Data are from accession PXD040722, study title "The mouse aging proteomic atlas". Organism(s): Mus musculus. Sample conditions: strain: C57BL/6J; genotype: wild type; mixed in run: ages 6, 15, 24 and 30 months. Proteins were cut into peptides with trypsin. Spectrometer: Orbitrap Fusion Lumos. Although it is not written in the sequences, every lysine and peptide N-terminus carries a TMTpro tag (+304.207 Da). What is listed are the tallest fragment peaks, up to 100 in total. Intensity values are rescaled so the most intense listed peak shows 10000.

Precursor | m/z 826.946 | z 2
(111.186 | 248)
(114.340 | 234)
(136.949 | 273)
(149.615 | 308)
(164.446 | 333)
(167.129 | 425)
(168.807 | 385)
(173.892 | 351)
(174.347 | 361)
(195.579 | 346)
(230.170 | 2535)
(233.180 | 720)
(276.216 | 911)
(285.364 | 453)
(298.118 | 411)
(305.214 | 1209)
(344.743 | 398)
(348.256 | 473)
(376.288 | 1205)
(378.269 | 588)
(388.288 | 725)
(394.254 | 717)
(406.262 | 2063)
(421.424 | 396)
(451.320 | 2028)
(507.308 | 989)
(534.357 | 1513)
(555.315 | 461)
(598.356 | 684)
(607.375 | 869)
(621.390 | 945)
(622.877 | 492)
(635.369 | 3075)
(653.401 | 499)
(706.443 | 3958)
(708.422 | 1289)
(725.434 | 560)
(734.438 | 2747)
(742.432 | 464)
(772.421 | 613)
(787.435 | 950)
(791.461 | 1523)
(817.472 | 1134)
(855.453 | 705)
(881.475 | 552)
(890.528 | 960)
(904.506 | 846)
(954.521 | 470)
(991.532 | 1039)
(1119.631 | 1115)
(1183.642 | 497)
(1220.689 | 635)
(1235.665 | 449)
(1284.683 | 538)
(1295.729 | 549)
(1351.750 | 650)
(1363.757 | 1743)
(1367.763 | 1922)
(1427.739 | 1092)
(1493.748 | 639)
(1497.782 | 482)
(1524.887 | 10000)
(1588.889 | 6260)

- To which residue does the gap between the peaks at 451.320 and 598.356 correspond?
  Gap: 147.036 | Match: methionine (M) with oxidation | Residue mass: 147.035

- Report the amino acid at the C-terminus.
  Lysine, K.

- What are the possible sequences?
  1) TTQVM[Oxidation]SSM[Oxidation]K - very strong

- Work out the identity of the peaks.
  451.320 → y1
598.356 → y2
772.421 → y4
406.262 → b1
507.308 → b2
635.369 → b3
734.438 → b4
881.475 → b5
534.357 → y2-CH4SO
621.390 → y3-CH4SO
708.422 → y4-CH4SO
855.453 → y5-CH4SO
954.521 → y6-CH4SO
817.472 → b5-CH4SO
904.506 → b6-CH4SO
991.532 → b7-CH4SO
378.269 → a1
607.375 → a3
706.443 → a4
305.214 → tag ion

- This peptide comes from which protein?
  RUN and FYVE domain-containing protein 1 (Rufy1, Q8BIJ7), residues 495 to 503.